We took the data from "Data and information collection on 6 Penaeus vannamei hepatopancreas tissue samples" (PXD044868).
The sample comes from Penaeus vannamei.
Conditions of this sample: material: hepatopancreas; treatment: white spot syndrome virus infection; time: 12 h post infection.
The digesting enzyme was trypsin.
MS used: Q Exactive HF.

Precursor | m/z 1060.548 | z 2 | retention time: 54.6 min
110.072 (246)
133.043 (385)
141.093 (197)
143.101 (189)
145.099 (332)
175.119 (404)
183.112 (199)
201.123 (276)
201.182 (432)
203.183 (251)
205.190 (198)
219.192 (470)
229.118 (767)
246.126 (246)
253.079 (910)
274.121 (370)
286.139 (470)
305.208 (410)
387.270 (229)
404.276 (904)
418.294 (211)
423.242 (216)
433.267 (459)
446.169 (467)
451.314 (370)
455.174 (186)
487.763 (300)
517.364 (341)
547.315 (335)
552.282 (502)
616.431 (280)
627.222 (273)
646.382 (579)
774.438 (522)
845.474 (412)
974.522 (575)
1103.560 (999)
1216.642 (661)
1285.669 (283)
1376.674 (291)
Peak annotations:
433.267: b(1) +[iTRAQ8plex]-Q
547.315: b(2) +N
646.382: b(3) +V
774.438: b(4) +Q
845.474: b(5) +A
974.522: b(6) +E
1103.560: b(7) +E
1216.642: b(8) +L
1376.674: b(9) +C[Carbamidomethyl]
229.118: y(2)-H2O
286.139: internal IGD
446.169: internal C[Carbamidomethyl]IGD
133.043: Imm-C(cam)
Peptide: [iTRAQ8plex]-QNVQAEELC[Carbamidomethyl]IGDIVEV
How sure: 0.99
Chemical formula: C83[13C]7H150N23[15N]O32S
Monoisotopic mass: 2119.0774 Da
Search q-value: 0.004
Neutral mass: 2119.081 Da
Termini: one end was not made by the enzyme
Order not shown by the fragments: I10-V16